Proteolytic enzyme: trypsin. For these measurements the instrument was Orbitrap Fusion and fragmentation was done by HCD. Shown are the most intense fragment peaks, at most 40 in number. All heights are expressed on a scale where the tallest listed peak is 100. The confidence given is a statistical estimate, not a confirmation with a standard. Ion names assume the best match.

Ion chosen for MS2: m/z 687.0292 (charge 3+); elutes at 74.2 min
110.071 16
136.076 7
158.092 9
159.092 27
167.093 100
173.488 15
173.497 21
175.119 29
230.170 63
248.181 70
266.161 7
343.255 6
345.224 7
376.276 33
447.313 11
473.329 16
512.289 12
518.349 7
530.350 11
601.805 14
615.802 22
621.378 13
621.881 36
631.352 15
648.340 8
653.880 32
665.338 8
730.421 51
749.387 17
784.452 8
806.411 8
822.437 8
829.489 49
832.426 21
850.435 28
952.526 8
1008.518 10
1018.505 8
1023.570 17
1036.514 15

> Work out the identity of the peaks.
y1 +R at 175.119, y3 +VA at 345.224, y6 +SQA at 631.352, y7 +V at 730.421, y8 +V at 829.489, y9 +H[+57.0215] at 1023.570, y9++ at 512.289, b4 at 648.340, b5 +T at 749.387, b6 +T at 850.435, b7 +W at 1036.514, b8++ +H[+57.0215] at 615.802, b9++ +V at 665.338, y1-NH3 at 158.092, b6-H2O at 832.426, b7-H2O at 1018.505, a6 at 822.437, a7 at 1008.518, immonium H at 110.071, immonium W at 159.092, whole tag at 230.170

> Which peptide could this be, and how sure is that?
1. [+229.1629]-ETTSTTWH[+57.0215]VVSQAVAR (prob. 90%)

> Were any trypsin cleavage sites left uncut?
Zero missed sites.

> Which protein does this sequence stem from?
Titin (A0A480SN35), residues 20303 to 20318 (shared; other genes: 16).